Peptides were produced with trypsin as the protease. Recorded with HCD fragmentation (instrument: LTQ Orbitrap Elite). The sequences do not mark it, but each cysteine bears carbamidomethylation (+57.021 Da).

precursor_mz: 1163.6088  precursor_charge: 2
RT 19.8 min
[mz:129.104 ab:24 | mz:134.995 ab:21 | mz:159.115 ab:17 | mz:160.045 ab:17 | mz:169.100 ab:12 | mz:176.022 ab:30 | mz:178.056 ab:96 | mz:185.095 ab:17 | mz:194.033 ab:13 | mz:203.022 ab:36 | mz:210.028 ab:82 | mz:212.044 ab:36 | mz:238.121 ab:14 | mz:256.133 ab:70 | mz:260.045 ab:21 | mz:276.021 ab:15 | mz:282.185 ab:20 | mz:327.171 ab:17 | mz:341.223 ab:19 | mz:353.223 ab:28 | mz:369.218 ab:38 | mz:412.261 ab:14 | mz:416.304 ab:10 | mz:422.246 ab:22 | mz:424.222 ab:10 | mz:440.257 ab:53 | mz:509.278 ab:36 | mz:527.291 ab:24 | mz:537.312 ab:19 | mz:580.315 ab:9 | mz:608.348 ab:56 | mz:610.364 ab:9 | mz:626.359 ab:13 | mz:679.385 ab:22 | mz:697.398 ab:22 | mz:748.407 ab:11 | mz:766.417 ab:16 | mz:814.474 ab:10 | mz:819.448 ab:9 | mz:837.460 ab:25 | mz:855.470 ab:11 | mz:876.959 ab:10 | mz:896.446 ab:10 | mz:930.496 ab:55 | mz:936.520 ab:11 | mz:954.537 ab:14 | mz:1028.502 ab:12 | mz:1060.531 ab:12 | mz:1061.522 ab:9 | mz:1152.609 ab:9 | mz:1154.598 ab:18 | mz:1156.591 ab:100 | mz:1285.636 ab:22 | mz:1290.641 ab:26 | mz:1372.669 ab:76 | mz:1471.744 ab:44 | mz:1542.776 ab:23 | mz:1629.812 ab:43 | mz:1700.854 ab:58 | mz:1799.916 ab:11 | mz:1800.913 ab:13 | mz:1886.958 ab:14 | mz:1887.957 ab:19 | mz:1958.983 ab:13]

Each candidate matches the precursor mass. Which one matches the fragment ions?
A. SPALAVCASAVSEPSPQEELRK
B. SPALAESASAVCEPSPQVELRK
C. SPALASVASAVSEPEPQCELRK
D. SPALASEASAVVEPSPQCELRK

Answer: C

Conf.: 90%
Fragment assignments: {"416.304": "y3", "930.496": "y7", "1156.591": "y9", "1285.636": "y10", "1372.669": "y11", "1471.744": "y12", "1542.776": "y13", "1629.812": "y14", "1700.854": "y15", "1799.916": "y16", "1886.958": "y17", "185.095": "b2", "256.133": "b3", "369.218": "b4", "440.257": "b5", "527.291": "b6", "626.359": "b7", "697.398": "b8", "855.470": "b10", "954.537": "b11", "129.104": "y1-H2O", "238.121": "b3-H2O", "422.246": "b5-H2O", "509.278": "b6-H2O", "608.348": "b7-H2O", "679.385": "b8-H2O", "766.417": "b9-H2O", "837.460": "b10-H2O", "936.520": "b11-H2O", "1152.609": "b13-H2O", "341.223": "a4", "412.261": "a5", "1154.598": "precursor-H2O²⁺", "169.100": "int(PA)", "282.185": "int(PAL)", "353.223": "int(PALA)", "1800.913": "y16 M+1", "1887.957": "y17 M+1"}